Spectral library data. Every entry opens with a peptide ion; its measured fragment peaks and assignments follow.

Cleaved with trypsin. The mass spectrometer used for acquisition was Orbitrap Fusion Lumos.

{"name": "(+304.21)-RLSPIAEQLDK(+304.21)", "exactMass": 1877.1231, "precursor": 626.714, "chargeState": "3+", "peaks": [[1569.893,14],[1567.897,13],[1556.857,17],[1428.813,15],[1427.830,15],[1097.603,22],[1095.602,23],[1091.587,31],[1071.648,27,"b7"],[1043.652,13,"a7"],[1030.538,15],[862.510,74],[862.007,59],[861.509,51],[859.502,83],[859.001,36],[853.500,20],[843.569,17],[714.912,32,"b10++ M+1"],[714.411,20,"b10++"],[679.432,33,"y3"],[644.406,26,"b3-NH3"],[621.373,24],[600.356,58,"b8++"],[595.335,100],[586.861,25],[586.361,17],[566.346,66,"y2"],[544.841,18],[536.327,51,"b7++"],[522.331,19],[471.806,21,"b6++"],[457.809,15],[451.319,50,"y1"],[436.287,15,"b5++"],[422.290,34],[357.224,15],[305.215,15,"tag ion"],[230.170,14],[226.825,51]]}
Est. probability: 99%

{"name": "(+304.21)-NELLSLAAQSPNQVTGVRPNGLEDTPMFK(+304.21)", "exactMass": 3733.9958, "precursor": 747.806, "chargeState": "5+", "peaks": [[1578.780,6],[1477.741,8],[1202.633,8,"y19++"],[1140.561,8],[1138.582,6],[1116.657,12,"b8"],[1097.585,6],[1045.619,20,"b7"],[1039.511,16],[1033.055,9,"y16++"],[983.522,19,"y15++"],[974.594,11],[956.572,8,"b6-H2O"],[938.468,6],[861.499,41,"b5"],[843.487,57,"b5-H2O"],[826.480,48,"y4"],[774.466,33,"b4"],[739.369,6],[729.427,32,"y3"],[666.379,7],[661.383,58,"b3"],[598.387,100,"y2"],[548.299,42,"b2"],[523.314,24],[487.795,11],[478.790,45],[451.319,61,"y1"],[431.253,23],[422.248,48],[413.744,51,"y4++"],[387.737,21],[340.161,19,"int. PNQ"],[331.195,15],[229.100,13,"int. PM"],[226.817,20],[212.102,9,"int. PN"],[201.105,15,"int. PM-CO"],[153.102,8],[120.080,10,"imm(F)"]]}
Est. probability: 99%

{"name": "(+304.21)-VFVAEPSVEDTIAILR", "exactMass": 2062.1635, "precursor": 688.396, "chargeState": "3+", "peaks": [[1680.240,7],[1522.923,7],[1213.674,19,"y11"],[1155.895,8],[1116.627,17,"y10"],[1029.596,12,"y9"],[930.524,31,"y8"],[850.501,30,"b5"],[801.471,7,"y7"],[745.301,9],[721.458,33,"b4"],[709.072,6],[706.413,9],[650.414,31,"b3"],[622.430,6,"a3"],[620.988,6],[607.342,13,"y11++"],[599.564,6],[551.351,28,"b2"],[537.017,6],[472.323,7,"y4"],[451.319,11],[404.282,24,"b1"],[361.025,12],[359.028,8],[288.201,9,"y2"],[226.827,100],[226.811,36],[197.569,5],[189.425,6],[186.328,6],[159.282,6],[139.811,5],[136.076,8]]}
Est. probability: 99%

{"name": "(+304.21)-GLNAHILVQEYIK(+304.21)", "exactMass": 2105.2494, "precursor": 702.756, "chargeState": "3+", "peaks": [[949.047,16],[933.000,6],[903.472,10],[897.480,7],[884.527,11],[836.446,6],[831.486,12],[827.980,13],[778.451,14],[769.449,7],[767.426,5],[732.422,23],[696.389,10],[685.457,7],[679.401,100],[678.901,14],[665.405,10],[660.400,16,"b4"],[590.385,19],[572.375,9],[564.402,7,"y2"],[562.315,8],[533.323,15],[512.315,6,"b7++"],[491.280,5],[489.335,8],[455.774,11,"b6++"],[451.320,21,"y1"],[434.257,9],[418.727,8],[418.299,8],[399.233,26,"b5++"],[388.287,17],[385.236,9],[384.216,5],[323.226,12],[305.214,13,"tag ion"],[280.165,9],[230.170,6],[226.822,44]]}
Est. probability: 98%

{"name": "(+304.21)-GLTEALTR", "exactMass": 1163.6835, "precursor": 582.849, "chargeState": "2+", "peaks": [[1038.569,8],[1031.548,7],[1009.572,60],[1008.573,5],[1007.563,5],[1003.553,100],[992.548,9],[991.550,3],[986.528,14],[985.542,3],[959.529,4],[935.524,5],[932.515,7],[889.531,8,"b6"],[860.481,3],[803.460,3,"y7"],[776.446,20,"b5"],[748.452,2,"a5"],[705.411,15,"b4"],[690.377,3,"y6"],[677.415,2,"a4"],[589.326,2,"y5"],[576.368,4,"b3"],[573.842,4,"parent-H2O++"],[560.836,4],[475.321,4,"b2"],[460.287,19,"y4"],[389.251,2,"y3"],[388.727,2],[372.224,2,"y3-NH3"],[362.237,3,"b1"],[353.210,2],[344.204,3],[276.166,3,"y2"],[259.140,6,"y2-NH3"],[230.170,2],[226.828,9],[226.812,4],[175.119,15,"y1"],[158.093,2,"y1-NH3"]]}
Est. probability: 99%